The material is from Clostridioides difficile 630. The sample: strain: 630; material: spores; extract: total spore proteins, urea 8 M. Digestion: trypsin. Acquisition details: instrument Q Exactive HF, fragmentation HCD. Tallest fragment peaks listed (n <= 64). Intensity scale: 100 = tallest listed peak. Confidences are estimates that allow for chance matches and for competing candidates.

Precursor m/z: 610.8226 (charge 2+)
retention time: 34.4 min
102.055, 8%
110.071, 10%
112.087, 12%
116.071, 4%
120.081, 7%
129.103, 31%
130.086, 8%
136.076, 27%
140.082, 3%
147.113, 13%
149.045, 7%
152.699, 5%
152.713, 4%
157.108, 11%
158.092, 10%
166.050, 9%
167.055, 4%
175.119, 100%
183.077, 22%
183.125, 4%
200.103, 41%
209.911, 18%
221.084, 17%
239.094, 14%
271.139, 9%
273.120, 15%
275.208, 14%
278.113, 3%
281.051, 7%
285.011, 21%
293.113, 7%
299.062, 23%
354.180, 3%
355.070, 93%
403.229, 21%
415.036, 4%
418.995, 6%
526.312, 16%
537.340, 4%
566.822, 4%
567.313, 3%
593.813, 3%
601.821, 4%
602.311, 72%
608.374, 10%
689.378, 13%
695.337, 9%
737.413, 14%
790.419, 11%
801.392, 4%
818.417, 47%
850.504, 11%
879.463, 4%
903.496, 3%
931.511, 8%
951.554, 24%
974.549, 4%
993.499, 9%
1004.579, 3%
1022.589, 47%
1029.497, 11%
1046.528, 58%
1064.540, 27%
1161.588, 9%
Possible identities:
  RANALYEIDR - 0.99
PTMs: none; Calculated monoisotopic mass: 1219.6309 Da; Precursor error: -0.2 ppm; Bond coverage: 8 of 9; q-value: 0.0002; From protein: Iron-only hydrogenase, catalytic subunit HymC-like (CD630_34070, Q180Q5); Protein's organism: Clostridioides difficile; Neutral mass: 1219.631 Da
Peak identities:
y1: 175.119
precursor-NH3^2: 602.311
b9: 1046.528
b7: 818.417
y9: 1064.540
imm. Y: 136.076
y3: 403.229
b5: 526.312
y2-NH3: 273.120
b6: 689.378
imm. R-NH3: 112.087
y1-H2O: 157.108
y6-H2O: 790.419
b9-NH3: 1029.497
y1-NH3: 158.092
y8: 993.499
y5: 695.337
imm. E: 102.055
b8: 931.511
internal-YE: 293.113
precursor-H2O^2: 601.821
b7-NH3: 801.392
y7: 879.463
Probable co-eluting peptide: AQATLEAYVKK/2 at m/z 611.35, with y1 147.113, b2 200.103, b3 271.139, y2 275.208, y4 537.340, y5 608.374, y7 850.504, y8 951.554, y9 1022.589